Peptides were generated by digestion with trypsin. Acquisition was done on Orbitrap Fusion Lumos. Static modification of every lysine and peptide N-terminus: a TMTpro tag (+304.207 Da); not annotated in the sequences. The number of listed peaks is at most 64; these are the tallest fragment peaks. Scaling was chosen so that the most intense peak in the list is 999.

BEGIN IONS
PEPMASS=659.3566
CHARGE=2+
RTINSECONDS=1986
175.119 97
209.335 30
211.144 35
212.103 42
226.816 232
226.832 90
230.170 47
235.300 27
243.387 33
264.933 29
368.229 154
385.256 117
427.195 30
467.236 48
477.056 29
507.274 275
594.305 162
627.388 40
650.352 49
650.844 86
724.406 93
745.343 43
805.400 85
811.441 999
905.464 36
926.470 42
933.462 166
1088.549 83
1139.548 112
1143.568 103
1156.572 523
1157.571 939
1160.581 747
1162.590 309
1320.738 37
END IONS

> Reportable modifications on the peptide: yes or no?
No modifications to list.

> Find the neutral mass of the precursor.
A neutral mass of 1316.699 Da follows from (m/z − 1.00728) × 2.

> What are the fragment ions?
175.119: y1+ +R
385.256: y3+ +PL
724.406: y6+ +PNQ
811.441: y7+ +S
926.470: y8+ +D
507.274: b2+ +SD
594.305: b3+ +S
805.400: b5+ +PN
933.462: b6+ +Q
368.229: y3-NH3+
905.464: a6+
650.352: precursor-H2O++
650.844: precursor-NH3++
427.195: internal SPNQ

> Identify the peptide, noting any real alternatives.
- SDSPNQPLR	almost certain

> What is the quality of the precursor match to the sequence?
Referenced to the computed m/z of 659.3577, the error is -1.7 ppm.

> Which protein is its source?
Exodeoxyribonuclease 7 large subunit (xseA, Q6MR97), residues 2 to 10.

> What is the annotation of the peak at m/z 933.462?
At m/z 933.462 the ion is b6+, which denotes the first 6 residues (SDSPNQ), charge 1+.